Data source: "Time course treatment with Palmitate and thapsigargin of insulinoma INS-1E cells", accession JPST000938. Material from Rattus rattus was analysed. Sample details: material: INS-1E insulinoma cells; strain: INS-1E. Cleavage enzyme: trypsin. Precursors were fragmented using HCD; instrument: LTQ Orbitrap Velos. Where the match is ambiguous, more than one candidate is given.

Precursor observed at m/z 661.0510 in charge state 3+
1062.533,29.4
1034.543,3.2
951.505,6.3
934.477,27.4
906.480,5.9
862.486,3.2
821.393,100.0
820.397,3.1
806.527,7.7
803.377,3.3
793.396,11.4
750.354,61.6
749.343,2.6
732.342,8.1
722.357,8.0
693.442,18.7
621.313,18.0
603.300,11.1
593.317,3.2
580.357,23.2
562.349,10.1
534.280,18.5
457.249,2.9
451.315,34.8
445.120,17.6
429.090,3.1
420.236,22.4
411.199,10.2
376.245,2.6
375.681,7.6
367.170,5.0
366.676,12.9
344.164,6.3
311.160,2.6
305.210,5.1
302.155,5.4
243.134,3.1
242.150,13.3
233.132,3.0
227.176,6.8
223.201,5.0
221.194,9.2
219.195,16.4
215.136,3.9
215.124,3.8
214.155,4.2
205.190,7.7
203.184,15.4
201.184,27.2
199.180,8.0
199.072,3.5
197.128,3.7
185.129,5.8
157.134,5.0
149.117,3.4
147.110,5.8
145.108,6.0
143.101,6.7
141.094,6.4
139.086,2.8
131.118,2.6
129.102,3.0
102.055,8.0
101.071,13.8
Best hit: [+304.2054]-DNSEALQILLEK[+304.2054] (very high)
PTMs: an iTRAQ 8-plex tag on the N-terminus and an iTRAQ 8-plex tag on K12
Share of listed intensity explained: 69%
Bond coverage: 11 of 11
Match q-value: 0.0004
Precursor neutral mass: 1980.131 Da
Annotated peaks: b_5 = 821.393, b_4 = 750.354, y_1 = 451.315, b_7 = 1062.533, b_6 = 934.477, y_2 = 580.357, b_1 = 420.236, y_3 = 693.442, b_2 = 534.280, b_3 = 621.313, Imm-Q = 101.071, int(LQ) = 242.150, a_5 = 793.396, b_3-H2O = 603.300, y_2-H2O = 562.349, b_4-H2O = 732.342, Imm-E = 102.055, int(IL-CO) = 199.180, a_4 = 722.357, y_4 = 806.527, int(IL) = 227.176, a_6 = 906.480, int(AL) = 185.129, cleaved tag = 305.210, int(AL-CO) = 157.134, int(LQ-CO) = 214.155, int(LE-CO) = 215.136, b_5-H2O = 803.377, a_7 = 1034.543, a_3 = 593.317, int(LE) = 243.134